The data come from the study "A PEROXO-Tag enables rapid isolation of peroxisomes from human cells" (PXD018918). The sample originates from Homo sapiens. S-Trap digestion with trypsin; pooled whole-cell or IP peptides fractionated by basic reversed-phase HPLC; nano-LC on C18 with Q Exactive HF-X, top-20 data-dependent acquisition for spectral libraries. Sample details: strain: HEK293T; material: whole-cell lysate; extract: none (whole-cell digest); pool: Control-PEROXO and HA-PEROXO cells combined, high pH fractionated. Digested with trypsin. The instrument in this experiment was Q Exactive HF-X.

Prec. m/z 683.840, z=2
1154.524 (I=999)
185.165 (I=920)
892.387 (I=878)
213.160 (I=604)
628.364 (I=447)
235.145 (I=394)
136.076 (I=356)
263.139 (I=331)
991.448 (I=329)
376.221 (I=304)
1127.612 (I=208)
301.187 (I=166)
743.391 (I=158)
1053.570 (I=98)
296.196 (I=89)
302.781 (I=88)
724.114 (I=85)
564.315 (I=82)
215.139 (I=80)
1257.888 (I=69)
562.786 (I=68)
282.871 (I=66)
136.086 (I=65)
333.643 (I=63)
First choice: LVYVC[+45.9877]DPVLGDK
Est. probability: 90%
Modified residues: methylthio (MMTS) blocking on C5
Formula: C61H99N13O18S2
Calculated mass: 1365.6672 Da
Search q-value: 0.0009
Stretches of unproven order: L1-V2, P7-K12
Explained peaks: 628.364 is y(6), 743.391 is y(7), 892.387 is y(8), 991.448 is y(9), 1154.524 is y(10), 213.160 is b(2), 376.221 is b(3), 185.165 is a(2), 235.145 is internal VY-CO, 263.139 is internal VY, 136.076 is imm Y